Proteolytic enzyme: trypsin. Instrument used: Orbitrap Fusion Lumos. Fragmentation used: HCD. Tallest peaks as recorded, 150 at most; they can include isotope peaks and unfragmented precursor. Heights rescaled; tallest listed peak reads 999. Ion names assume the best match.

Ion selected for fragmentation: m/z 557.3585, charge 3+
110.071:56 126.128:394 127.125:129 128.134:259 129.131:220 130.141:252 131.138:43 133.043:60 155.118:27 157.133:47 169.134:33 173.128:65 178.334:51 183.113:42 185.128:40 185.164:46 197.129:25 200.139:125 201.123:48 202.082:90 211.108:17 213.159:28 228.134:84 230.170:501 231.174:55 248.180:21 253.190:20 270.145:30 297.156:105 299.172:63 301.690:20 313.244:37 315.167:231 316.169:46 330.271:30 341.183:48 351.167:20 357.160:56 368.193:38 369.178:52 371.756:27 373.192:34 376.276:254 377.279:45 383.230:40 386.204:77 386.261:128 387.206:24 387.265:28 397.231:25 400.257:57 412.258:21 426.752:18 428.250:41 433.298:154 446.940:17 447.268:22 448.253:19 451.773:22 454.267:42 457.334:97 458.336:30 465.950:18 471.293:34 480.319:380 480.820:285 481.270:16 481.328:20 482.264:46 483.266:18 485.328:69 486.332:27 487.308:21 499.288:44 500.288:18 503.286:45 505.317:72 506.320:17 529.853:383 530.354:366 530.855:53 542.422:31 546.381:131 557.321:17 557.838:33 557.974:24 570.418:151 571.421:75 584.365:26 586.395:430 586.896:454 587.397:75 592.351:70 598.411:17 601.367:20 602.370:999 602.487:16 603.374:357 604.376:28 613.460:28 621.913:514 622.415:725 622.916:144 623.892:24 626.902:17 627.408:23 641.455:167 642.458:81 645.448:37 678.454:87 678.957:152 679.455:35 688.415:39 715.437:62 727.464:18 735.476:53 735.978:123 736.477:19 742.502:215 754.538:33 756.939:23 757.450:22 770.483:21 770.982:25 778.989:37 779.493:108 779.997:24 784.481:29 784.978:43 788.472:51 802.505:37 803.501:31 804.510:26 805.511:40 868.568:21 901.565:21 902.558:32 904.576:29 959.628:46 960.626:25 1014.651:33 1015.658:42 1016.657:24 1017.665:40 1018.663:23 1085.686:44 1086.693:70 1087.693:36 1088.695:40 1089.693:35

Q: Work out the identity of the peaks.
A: y1 +K[TMT6plex] 376.276; y2 +E 505.317; y3 +P 602.370; y3^2+ 301.690; y4 +K[TMT6plex] 959.628; y4^2+ 480.319; y5^2+ +V 529.853; y6^2+ +L 586.395; y7^2+ +A 621.913; y8^2+ +L 678.454; y9^2+ +N 735.476; y10^2+ +S 778.989; b2 +LS 201.123; b3 +N 315.167; b4 +L 428.250; b5 +A 499.288; y2-H2O 487.308; y3-H2O 584.365; y10-NH3^2+ 770.483; b2-H2O 183.113; b3-H2O 297.156; b5-NH3 482.264; a2 173.128; a4 400.257; a5 471.293; internal-LA-CO 157.133; internal-LA 185.128; internal-LV-CO 185.164; internal-NL-CO 200.139; internal-SN 202.082; internal-LV 213.159; internal-NL 228.134; internal-NLA 299.172; internal-SNLA 386.204; internal-NLAL 412.258; internal-VK[TMT6plex] 457.334; internal-LVK[TMT6plex] 570.418; internal-ALVK[TMT6plex] 641.455; tag ion 230.170; reporter 126.128; reporter 127.125; reporter 128.134; reporter 129.131; reporter 130.141; reporter 131.138; tag ion isotope 231.174; b3 isotope 316.169; y1 isotope 377.279; internal-SNLA isotope 387.206; internal-VK[TMT6plex] isotope 458.336; y4^2+ isotope 480.820; b5-NH3 isotope 483.266; b5 isotope 500.288; y2 isotope 506.320; y5^2+ isotope 530.354; y5^2+ 2nd isotope 530.855; internal-LVK[TMT6plex] isotope 571.421; y6^2+ isotope 586.896; y6^2+ 2nd isotope 587.397; y3 isotope 603.374; y3 2nd isotope 604.376; y7^2+ isotope 622.415; y7^2+ 2nd isotope 622.916; internal-ALVK[TMT6plex] isotope 642.458; y10-NH3^2+ isotope 770.982; y4 isotope 960.626

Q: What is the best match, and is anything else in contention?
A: LSNLALVK[TMT6plex]PEK[TMT6plex] 0.99

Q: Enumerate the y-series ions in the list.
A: y1, y2, y3, y4, y5, y6, y7, y8, y9 and y10.

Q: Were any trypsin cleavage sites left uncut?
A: No.

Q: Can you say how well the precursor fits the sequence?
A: The computed m/z is 557.3587; the error is therefore -0.4 ppm.